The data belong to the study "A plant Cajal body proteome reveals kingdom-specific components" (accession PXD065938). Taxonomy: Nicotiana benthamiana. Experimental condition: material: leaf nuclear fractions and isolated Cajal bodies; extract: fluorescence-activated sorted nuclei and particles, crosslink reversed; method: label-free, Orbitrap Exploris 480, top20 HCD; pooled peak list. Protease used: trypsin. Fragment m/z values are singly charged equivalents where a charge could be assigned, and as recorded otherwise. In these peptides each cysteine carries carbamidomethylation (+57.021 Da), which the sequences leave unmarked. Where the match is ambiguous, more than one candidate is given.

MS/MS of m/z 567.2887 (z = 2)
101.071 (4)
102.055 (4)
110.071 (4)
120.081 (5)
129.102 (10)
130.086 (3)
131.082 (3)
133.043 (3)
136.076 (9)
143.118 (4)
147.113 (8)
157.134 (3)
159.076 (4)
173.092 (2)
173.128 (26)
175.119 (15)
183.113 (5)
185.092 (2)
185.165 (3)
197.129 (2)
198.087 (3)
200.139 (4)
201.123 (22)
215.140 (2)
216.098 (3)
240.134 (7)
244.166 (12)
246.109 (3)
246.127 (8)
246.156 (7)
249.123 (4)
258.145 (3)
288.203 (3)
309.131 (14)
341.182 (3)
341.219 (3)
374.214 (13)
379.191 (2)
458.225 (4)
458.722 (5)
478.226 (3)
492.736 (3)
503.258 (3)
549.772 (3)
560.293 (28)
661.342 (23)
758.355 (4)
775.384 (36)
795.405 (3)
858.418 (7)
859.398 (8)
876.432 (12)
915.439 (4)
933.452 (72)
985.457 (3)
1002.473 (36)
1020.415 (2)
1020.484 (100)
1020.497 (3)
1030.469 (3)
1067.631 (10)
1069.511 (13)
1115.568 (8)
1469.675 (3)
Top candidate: ISGTNTWQAR
Reliability: 0.99
Theoretical neutral mass: 1132.5625 Da; Precursor mass error: +0.3 ppm; Matched intensity: 73%; Bond coverage: 9 of 9; Measured neutral mass: 1132.563 Da; Order not shown by the fragments: none
Annotation:
y9+	1020.484
y8+	933.452
y9-H2O+	1002.473
y6+	775.384
y4+	560.293
a2+	173.128
y5+	661.342
b2+	201.123
y1+	175.119
y3+	374.214
y7+	876.432
y7-NH3+	859.398
y2+	246.156
y7-H2O+	858.418
b3-H2O+	240.134
b2-H2O+	183.113
y8-NH3++	458.722
y8-H2O++	458.225
internal GT	159.076
y6-NH3+	758.355
y8-H2O+	915.439
Q immonium	101.071
internal SGT	246.109
b4-H2O+	341.182
internal GT-CO	131.082
b3+	258.145
internal TN	216.098
internal TN-H2O	198.087
y6-H2O++	379.191